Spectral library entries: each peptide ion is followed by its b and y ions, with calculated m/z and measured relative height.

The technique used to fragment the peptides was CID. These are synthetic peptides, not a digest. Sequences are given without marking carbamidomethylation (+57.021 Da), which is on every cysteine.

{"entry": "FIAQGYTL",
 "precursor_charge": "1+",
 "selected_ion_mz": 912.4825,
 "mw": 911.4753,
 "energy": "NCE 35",
 "peak_list": [[261.1598, 2.0, "b2"], [332.1969, 6.0, "b3"], [396.2129, 2.0, "y3"], [453.2344, 6.0, "y4"], [460.2554, 19.0, "b4"], [517.2769, 10.0, "b5"], [581.2930, 51.0, "y5"], [652.3301, 100.0, "y6"], [680.3402, 96.0, "b6"], [765.4141, 4.0, "y7"], [781.3879, 87.0, "b7"]]}

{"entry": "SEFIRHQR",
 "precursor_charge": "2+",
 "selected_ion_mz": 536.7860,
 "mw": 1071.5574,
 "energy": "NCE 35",
 "peak_list": [[175.1190, 26.7, "y1"], [217.0819, 16.7, "b2"], [303.1775, 16.7, "y2"], [355.2144, 6.7, "y5(2+)"], [364.1503, 20.0, "b3"], [428.7487, 100.0, "y6(2+)"], [440.2365, 56.7, "y3"], [449.7301, 13.3, "b7(2+)"], [477.2344, 6.7, "b4"], [493.2700, 10.0, "y7(2+)"], [596.3375, 3.3, "y4"], [633.3355, 26.7, "b5"], [770.3944, 16.7, "b6"], [898.4530, 50.0, "b7"]]}

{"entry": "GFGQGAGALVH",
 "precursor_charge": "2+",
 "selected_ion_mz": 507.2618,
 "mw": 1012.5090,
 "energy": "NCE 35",
 "peak_list": [[156.0768, 28.0, "y1"], [205.0972, 20.0, "b2"], [255.1452, 11.0, "y2"], [262.1186, 10.0, "b3"], [312.6768, 1.0, "y7(2+)"], [368.2292, 27.0, "y3"], [376.7061, 8.0, "y8(2+)"], [390.1772, 46.0, "b4"], [405.2169, 15.0, "y9(2+)"], [439.2664, 11.0, "y4"], [447.1987, 6.0, "b5"], [478.7511, 10.0, "y10(2+)"], [496.2878, 80.0, "y5"], [518.2358, 10.0, "b6"], [567.3250, 28.0, "y6"], [575.2573, 1.0, "b7"], [624.3464, 100.0, "y7"], [646.2944, 6.0, "b8"], [752.4050, 5.0, "y8"], [759.3784, 3.0, "b9"], [809.4265, 16.0, "y9"], [858.4468, 23.0, "b10"]]}

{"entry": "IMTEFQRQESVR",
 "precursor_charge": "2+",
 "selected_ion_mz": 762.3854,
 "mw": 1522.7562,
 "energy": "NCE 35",
 "peak_list": [[245.1318, 7.3, "b2"], [274.1874, 7.3, "y2"], [346.1795, 9.1, "b3"], [361.2194, 78.2, "y3"], [387.7145, 5.5, "y6(2+)"], [451.7438, 3.6, "y7(2+)"], [453.7287, 5.5, "b7(2+)"], [475.2221, 3.6, "b4"], [490.2620, 14.6, "y4"], [517.7581, 3.6, "b8(2+)"], [525.2780, 100.0, "y8(2+)"], [582.2793, 3.6, "b9(2+)"], [589.7993, 14.6, "y9(2+)"], [618.3206, 45.5, "y5"], [622.2905, 9.1, "b5"], [625.7953, 3.6, "b10(2+)"], [640.3231, 12.7, "y10(2+)"], [675.3295, 3.6, "b11(2+)"], [705.8433, 21.8, "y11(2+)"], [750.3491, 3.6, "b6"], [774.4217, 3.6, "y6"], [902.4802, 3.6, "y7"], [906.4502, 27.3, "b7"], [1034.5088, 18.2, "b8"], [1049.5487, 3.6, "y8"], [1163.5514, 100.0, "b9"], [1250.5834, 18.2, "b10"], [1279.6389, 1.8, "y10"], [1349.6519, 56.3, "b11"]]}

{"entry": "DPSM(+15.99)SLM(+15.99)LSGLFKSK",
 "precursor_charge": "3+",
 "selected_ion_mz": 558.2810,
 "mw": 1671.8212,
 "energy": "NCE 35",
 "peak_list": [[213.0870, 10.0, "b2"], [234.1448, 3.0, "y2"], [255.1577, 1.0, "y4(2+)"], [300.1190, 5.0, "b3"], [311.6998, 2.0, "y5(2+)"], [340.2105, 5.0, "y6(2+)"], [362.2398, 2.0, "y3"], [383.7265, 15.0, "y7(2+)"], [440.2686, 11.0, "y8(2+)"], [447.1544, 5.0, "b4"], [509.3082, 20.0, "y4"], [513.7863, 16.0, "y9(2+)"], [534.1865, 9.0, "b5"], [570.3283, 7.0, "y10(2+)"], [613.8443, 41.0, "y11(2+)"], [622.3923, 11.0, "y5"], [647.2705, 10.0, "b6"], [679.4138, 25.0, "y6"], [687.3620, 37.0, "y12(2+)"], [720.3491, 5.0, "b13(2+)"], [730.8780, 100.0, "y13(2+)"], [763.8651, 6.0, "b14(2+)"], [766.4457, 13.0, "y7"], [779.4044, 8.0, "y14(2+)"], [794.3059, 12.0, "b7"], [879.5298, 7.0, "y8"], [907.3900, 5.0, "b8"], [1051.4435, 2.0, "b10"]]}

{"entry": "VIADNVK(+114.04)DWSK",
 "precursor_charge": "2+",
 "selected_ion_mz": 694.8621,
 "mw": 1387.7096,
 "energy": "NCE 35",
 "peak_list": [[213.1598, 9.0, "b2"], [234.1448, 6.0, "y2"], [284.1969, 6.0, "b3"], [389.1981, 9.0, "y5(2+)"], [399.2238, 6.0, "b4"], [420.2242, 21.0, "y3"], [427.7402, 2.0, "b7(2+)"], [485.2536, 1.0, "b8(2+)"], [495.7538, 13.0, "y7(2+)"], [513.2667, 6.0, "b5"], [535.2511, 38.0, "y4"], [553.2673, 7.0, "y8(2+)"], [588.7858, 100.0, "y9(2+)"], [612.3351, 17.0, "b6"], [621.8093, 5.0, "b10(2+)"], [645.3279, 22.0, "y10(2+)"], [777.3890, 62.0, "y5"], [854.4730, 16.0, "b7"], [876.4574, 16.0, "y6"], [969.5000, 15.0, "b8"], [990.5003, 19.0, "y7"], [1105.5272, 27.0, "y8"], [1155.5793, 8.0, "b9"], [1176.5643, 63.0, "y9"], [1242.6113, 7.0, "b10"]]}